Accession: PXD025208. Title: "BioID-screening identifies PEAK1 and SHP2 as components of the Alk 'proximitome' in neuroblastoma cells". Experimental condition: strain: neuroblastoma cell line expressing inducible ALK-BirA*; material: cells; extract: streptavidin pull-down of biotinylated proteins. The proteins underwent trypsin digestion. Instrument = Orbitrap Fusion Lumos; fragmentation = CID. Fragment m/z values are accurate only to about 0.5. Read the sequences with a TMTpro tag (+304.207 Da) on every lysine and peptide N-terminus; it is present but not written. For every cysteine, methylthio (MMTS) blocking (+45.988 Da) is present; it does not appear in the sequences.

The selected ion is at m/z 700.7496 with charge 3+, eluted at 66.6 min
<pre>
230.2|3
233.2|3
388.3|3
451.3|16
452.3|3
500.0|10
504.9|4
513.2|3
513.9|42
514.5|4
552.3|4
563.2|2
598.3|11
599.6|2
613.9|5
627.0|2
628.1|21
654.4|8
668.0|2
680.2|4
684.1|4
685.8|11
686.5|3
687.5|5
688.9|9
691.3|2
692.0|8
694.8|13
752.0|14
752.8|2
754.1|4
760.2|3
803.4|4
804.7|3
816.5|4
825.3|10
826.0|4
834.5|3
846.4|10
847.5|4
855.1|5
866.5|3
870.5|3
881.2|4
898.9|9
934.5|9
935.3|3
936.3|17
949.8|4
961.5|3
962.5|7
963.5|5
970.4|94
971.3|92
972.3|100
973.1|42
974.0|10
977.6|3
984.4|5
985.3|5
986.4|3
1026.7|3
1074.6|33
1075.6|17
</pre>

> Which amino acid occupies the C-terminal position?
K, that is, lysine.

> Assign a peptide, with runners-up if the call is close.
STTKPMFTFK
Posterior probability: 0.99
Alternative assignments: none close

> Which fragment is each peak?
* 451.3 = y1
* 452.3 = y1 M+1
* 513.9 = b4++
* 598.3 = y2
* 628.1 = b6++
* 694.8 = prec-H2O+++
* 752.0 = b8++
* 754.1 = y7++
* 804.7 = y8++
* 825.3 = b9++
* 846.4 = y4
* 847.5 = y4 M+1
* 855.1 = y9++
* 977.6 = y5
* 1026.7 = b4
* 1074.6 = y6
* 1075.6 = y6 M+1